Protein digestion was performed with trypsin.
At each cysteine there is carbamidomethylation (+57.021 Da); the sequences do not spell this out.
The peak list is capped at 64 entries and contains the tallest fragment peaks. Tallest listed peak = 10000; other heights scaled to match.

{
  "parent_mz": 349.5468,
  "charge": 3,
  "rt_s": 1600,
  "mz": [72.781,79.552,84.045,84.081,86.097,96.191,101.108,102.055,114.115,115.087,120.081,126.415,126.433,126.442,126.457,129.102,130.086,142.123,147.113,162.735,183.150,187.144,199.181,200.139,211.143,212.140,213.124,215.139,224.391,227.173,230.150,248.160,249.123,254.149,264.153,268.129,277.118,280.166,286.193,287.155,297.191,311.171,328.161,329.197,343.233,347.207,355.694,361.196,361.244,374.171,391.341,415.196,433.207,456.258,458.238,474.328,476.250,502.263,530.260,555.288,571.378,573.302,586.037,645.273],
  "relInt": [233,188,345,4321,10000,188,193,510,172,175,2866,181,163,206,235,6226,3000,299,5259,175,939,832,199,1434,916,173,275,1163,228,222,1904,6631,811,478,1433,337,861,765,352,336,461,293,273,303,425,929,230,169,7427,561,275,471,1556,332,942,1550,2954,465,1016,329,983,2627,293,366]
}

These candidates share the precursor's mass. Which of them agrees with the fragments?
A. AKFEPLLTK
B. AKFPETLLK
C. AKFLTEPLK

The answer is A, AKFEPLLTK. Matched b and y ions per candidate: 11 for A, 7 for B and 3 for C.

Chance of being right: 0.99
Peak assignments:
86.097  imm. L/I
361.244  y3
248.160  y2
129.102  y1-18
147.113  y1
84.081  imm. K-17
130.086  y1-17
476.250  b4
120.081  imm. F
573.302  b5
230.150  y2-18
474.328  y4
200.139  b2
215.139  internal LT
571.378  y5
458.238  b4-18
183.150  internal PL-28
347.207  b3
211.143  internal PL
277.118  internal FE
187.144  internal LT-28
249.123  internal FE-28
374.171  internal FEP
102.055  imm. E
502.263  internal KFEP
343.233  y3-18
286.193  y5^2
84.045  imm. E-18
287.155  b5^2
555.288  b5-18
329.197  b3-18
227.173  internal LL
199.181  internal LL-28
101.108  imm. K